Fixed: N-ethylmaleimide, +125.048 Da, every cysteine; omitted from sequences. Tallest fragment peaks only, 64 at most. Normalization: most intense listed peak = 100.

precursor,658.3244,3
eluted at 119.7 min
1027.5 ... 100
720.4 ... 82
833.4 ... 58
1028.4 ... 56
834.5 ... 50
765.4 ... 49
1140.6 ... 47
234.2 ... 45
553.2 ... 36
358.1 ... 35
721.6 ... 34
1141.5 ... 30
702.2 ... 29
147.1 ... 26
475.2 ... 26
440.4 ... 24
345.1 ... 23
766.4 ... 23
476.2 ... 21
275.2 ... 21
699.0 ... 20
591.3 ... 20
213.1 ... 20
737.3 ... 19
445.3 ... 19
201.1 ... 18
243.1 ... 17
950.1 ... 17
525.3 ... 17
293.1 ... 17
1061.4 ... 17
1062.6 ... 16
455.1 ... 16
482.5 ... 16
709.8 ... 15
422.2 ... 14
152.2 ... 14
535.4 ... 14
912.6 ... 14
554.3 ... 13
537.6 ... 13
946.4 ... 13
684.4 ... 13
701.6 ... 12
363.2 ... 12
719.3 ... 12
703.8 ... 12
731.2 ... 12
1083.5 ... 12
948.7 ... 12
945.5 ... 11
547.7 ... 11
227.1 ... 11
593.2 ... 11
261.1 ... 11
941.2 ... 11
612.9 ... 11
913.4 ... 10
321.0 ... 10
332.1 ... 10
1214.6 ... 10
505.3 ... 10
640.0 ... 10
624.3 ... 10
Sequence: (+42.01)-HLM(+15.99)LPDFDLLEDIESK, probability 0.85
PTMs: acetylation on the N-terminus and oxidation on M3; Molecular formula: C88H137N19O30S; Theoretical neutral mass: 1971.9499 Da; Precursor mass error: +0.7 ppm; Intensity explained: 52%; Backbone bonds with an ion: 11 of 15; Organism: Homo sapiens; Order taken from the database: H1-L2, M3-L4, P5-D6, D12-I13
Fragment assignments:
147.1: y1
152.2: a1
234.2: y2
275.2: b2-H2O
293.1: b2
363.2: y3
422.2: b3-H2O
505.3: b8-H2O^2
525.3: a4
553.2: b4
554.3: b4 iso1
591.3: y5
720.4: y6
765.4: b6
766.4: b6 iso1
833.4: y7
912.6: b7
913.4: b7 iso1
1027.5: b8
1028.4: b8 iso1
1061.4: y9
1140.6: b9
1141.5: b9 iso1

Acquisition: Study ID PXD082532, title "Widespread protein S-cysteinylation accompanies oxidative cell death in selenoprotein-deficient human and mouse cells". Species listed for the study: Homo sapiens and Mus musculus. Sample details: extract: in-gel tryptic digest. The proteins were cleaved with trypsin. Which instrument and fragmentation? Orbitrap Fusion Lumos and HCD. Fragments were measured at unit resolution, so match them within 0.5 m/z.